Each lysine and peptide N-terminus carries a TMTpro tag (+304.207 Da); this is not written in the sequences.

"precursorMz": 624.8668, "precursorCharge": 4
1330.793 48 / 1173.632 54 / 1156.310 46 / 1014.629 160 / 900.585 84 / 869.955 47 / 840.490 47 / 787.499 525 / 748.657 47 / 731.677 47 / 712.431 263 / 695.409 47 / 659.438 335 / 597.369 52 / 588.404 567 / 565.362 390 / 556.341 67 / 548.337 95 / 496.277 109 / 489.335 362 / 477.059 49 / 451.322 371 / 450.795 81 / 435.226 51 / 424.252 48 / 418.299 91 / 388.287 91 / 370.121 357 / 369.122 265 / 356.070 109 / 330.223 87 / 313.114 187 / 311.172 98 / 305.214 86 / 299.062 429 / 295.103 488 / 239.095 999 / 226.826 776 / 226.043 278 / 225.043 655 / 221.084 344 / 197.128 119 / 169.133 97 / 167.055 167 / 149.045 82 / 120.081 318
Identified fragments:
mz,ion
451.322,y1
565.362,y2
712.431,y3
840.490,y4
1173.632,y7
418.299,b1
489.335,b2
588.404,b3
659.438,b4
787.499,b5
900.585,b6
1014.629,b7
548.337,y2-NH3
695.409,y3-NH3
311.172,int. NPV
424.252,int. INPV
496.277,int. PVLAD
120.081,immonium F
305.214,whole tag
Possible peptides: {"IAVAQINPVLADFQFNK": 0.99}
Chemical formula: C104[13C]14H188N24[15N]4O30 | Calculated monoisotopic mass: 2495.4397 Da | Bond coverage: 12 of 16 | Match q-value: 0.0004 | Protein match: Glutamine-dependent NAD(+) synthetase (nadE, Q6MGT5) | Taxon: Bdellovibrio bacteriovorus

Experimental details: The sample was sourced from Bdellovibrio bacteriovorus HD100. Sample conditions: strain: HD100 and K-12 MG1655; material: cell pellet; genotype: wild type; medium: Ca/HEPES buffer. Proteins were cut into peptides with trypsin. Acquisition instrument: Orbitrap Fusion Lumos.